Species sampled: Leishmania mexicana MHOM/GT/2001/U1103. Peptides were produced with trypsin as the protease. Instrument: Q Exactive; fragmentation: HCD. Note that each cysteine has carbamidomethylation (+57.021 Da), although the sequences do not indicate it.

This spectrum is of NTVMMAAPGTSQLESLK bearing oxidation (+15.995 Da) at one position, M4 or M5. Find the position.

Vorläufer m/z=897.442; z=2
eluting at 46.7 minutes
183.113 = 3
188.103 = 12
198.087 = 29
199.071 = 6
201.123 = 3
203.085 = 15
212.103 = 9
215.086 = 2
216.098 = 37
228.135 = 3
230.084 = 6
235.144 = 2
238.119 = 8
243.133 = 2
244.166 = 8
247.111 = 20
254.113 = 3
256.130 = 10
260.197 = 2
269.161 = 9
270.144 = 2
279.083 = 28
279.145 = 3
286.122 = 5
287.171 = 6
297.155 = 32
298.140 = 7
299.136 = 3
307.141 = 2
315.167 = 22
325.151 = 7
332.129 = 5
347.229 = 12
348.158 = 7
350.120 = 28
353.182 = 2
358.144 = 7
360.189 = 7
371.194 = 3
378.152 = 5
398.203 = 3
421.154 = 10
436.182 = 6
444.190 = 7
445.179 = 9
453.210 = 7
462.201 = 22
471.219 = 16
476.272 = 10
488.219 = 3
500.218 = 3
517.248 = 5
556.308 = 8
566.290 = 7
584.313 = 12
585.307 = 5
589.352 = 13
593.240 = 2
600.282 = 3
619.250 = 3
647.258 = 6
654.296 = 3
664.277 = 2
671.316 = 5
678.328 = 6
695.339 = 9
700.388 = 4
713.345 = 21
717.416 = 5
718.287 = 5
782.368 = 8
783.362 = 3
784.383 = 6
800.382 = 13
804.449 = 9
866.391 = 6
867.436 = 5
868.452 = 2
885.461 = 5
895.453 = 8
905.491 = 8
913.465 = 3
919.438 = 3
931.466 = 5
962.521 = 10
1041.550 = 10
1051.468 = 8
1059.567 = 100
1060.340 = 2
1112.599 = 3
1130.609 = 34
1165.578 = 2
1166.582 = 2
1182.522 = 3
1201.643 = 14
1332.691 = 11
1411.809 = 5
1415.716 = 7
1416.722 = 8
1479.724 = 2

Answer: M4 (NTVM[Oxidation]MAAPGTSQLESLK). There is a fit between b4 at 462.201 and y13 at 1332.691 and M4, and none between b4 at 462.201 and y13 at 1332.691 and M5.

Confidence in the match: confident
Annotated peaks: y10 1059.567; b2 216.098; y11 1130.609; b3-18 297.155; b2-18 198.087; internal-M[Oxidation]MA 350.120; internal-M[Oxidation]M 279.083; b4 462.201; b3 315.167; internal-VM[Oxidation] 247.111; internal-PGTSQ 471.219; internal-MA 203.085; y12 1201.643; y5 589.352; a2 188.103; y3 347.229; y13 1332.691; y4 476.272; internal-PGT 256.130; y9 962.521; y10-18 1041.550; y7 804.449; b4-17 445.179; y14-64 isotope 1416.722; internal-PGT-18 238.119; y8 905.491; y14-64 1415.716; b4-18 444.190; internal-TVM[Oxidation] 348.158; b3-17 298.140; b2-17 199.071; b6-17 647.258; a3 287.171; b7-17 718.287; internal-VM[Oxidation]M 378.152; y6 717.416; b7-64 671.316; y6-17 700.388; internal-QLE 371.194; y11-18 1112.599; internal-TV-18 183.113; internal-TV 201.123; b6-64 600.282; b4-64 398.203; internal-LE 243.133; y14 1479.724; internal-QLE-18 353.182; b6 664.277; b5 593.240; y2 260.197